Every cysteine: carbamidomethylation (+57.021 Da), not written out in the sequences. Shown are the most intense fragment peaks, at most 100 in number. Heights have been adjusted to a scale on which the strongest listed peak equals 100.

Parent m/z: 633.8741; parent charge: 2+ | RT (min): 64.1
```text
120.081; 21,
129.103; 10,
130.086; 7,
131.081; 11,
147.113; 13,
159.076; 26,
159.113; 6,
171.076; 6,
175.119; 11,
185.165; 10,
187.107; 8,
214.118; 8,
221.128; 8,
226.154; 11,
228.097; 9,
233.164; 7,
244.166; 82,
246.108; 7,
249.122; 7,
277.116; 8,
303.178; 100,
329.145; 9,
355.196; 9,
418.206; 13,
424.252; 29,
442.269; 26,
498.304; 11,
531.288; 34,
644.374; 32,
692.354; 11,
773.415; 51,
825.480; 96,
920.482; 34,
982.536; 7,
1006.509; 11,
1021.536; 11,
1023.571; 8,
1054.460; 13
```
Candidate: RLIDIVDPTPK, probable, 90%
Mods: none
Monoisotopic mass: 1265.7343 Da
Mass error: -0.5 ppm
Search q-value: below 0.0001
Fragment annotation:
129.103 y1-H2O
130.086 y1-NH3
147.113 y1
226.154 y2-H2O
244.166 y2
424.252 y4-H2O
442.269 y4
498.304 b4
825.480 b7
1023.571 b9
Probable co-eluting peptide: TGSTFEIIDQR/2 at m/z 633.82, with b2 159.076, y1 175.119, b3 246.108, y2 303.178, y3 418.206, y4 531.288, y5 644.374, y6 773.415, y7 920.482, y8 1021.536

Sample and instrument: The sample comes from Microbacterium sp. Protein cleavage by trypsin. Recorded on Q Exactive HF.